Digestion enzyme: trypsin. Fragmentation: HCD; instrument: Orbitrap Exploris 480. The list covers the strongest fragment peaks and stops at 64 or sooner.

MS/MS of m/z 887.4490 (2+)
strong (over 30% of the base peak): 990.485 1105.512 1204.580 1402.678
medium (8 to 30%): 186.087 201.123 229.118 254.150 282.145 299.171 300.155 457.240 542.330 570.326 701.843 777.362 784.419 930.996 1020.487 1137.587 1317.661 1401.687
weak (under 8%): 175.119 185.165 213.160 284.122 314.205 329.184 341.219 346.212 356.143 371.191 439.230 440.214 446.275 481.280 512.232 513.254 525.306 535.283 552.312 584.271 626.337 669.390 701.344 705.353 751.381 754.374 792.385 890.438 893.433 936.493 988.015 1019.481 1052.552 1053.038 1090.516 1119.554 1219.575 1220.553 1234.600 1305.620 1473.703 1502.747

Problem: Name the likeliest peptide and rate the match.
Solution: ASIGQIVDPTSGSDALSR
ID confidence: 0.99

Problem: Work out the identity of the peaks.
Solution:
y10	990.485
y11	1105.512
y12	1204.580
y13	1317.661
int DAL	300.155
int IGQ	299.171
b6	570.326
b5	457.240
b3-H2O	254.150
int SI	201.123
int GQ	186.087
a6	542.330
b8	784.419
y1	175.119
y15	1502.747
b5-H2O	439.230
int QIV	341.219
y8	792.385
b7	669.390
y4	446.275
b6-H2O	552.312
y7	705.353
int IV-CO	185.165
int IV	213.160
b4	329.184
y9	893.433
b5-NH3	440.214